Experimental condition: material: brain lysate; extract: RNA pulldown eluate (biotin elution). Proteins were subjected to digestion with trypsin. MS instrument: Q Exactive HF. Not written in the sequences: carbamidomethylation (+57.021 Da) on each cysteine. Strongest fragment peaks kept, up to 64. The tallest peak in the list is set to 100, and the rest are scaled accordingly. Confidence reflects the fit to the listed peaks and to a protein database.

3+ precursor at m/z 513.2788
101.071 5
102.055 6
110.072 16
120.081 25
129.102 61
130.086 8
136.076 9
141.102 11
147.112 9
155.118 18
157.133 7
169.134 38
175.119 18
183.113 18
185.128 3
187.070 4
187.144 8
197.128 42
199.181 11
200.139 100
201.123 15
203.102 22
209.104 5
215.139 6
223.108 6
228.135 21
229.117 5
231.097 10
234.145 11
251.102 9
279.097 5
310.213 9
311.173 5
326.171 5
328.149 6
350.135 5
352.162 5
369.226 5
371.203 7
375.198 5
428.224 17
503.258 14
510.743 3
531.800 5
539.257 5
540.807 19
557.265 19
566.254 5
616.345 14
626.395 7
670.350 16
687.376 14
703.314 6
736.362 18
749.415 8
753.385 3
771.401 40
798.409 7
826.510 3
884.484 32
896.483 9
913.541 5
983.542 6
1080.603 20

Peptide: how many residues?
Length: 14 residues.

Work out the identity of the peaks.
147.11 is y1 +K, 234.15 is y2 +S, 371.20 is y3 +H, 428.22 is y4 +G, 557.27 is y5 +E, 670.35 is y6 +L, 771.40 is y7 +T, 884.48 is y8 +I, 983.54 is y9 +V, 1080.60 is y10 +P, 540.81 is y10 2+, 228.14 is b2 +NI, 129.10 is y1-H2O, 130.09 is y1-NH3, 539.26 is y5-H2O, 753.39 is y7-H2O, 531.80 is y10-H2O 2+, 311.17 is b3-H2O, 749.42 is b7-H2O, 200.14 is a2, 169.13 is internal PV-CO, 187.07 is internal EG, 187.14 is internal IT-CO, 197.13 is internal PV, 203.10 is internal TE-CO, 215.14 is internal IT, 231.10 is internal TE, 310.21 is internal PVI, 326.17 is internal EPV, 328.15 is internal TEP, 102.06 is Imm-E, 110.07 is Imm-H

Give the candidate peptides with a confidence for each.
{"NITEPVITLEGHSK": "confident, 99%"}
Further peaks fit a co-eluting peptide: HALVEADIAIQAER [z=3] - 175.12 is y1, 209.10 is b2, 375.20 is y3, 503.26 is y4, 687.38 is y6, 736.36 is b7